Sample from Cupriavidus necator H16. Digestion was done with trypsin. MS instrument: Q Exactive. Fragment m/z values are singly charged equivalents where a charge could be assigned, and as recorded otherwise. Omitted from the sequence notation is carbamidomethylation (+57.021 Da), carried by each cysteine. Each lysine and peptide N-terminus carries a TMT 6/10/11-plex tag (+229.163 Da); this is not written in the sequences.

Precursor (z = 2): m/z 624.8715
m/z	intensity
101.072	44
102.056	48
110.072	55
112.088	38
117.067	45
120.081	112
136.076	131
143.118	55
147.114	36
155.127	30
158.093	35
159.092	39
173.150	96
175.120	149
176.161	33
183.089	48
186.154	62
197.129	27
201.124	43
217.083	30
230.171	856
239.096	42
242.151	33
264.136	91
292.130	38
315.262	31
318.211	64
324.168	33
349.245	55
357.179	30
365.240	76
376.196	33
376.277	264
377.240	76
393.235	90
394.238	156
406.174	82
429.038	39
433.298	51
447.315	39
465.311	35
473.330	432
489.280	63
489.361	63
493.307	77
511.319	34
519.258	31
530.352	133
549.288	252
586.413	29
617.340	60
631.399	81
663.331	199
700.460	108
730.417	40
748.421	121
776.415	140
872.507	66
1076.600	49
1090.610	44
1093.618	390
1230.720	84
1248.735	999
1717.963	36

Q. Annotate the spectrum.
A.
m/z 1248.735: p
m/z 230.171: whole tag
m/z 473.330: y_2
m/z 376.277: y_1
m/z 549.288: b_3
m/z 663.331: b_4
m/z 776.415: b_5
m/z 748.421: a_5
m/z 120.081: F immonium
m/z 700.460: y_4
m/z 377.240: b_1
m/z 872.507: y_6
m/z 349.245: a_1
m/z 586.413: y_3

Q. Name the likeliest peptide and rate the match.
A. FGDNLPK
Estimated probability: 98%
Next best: none close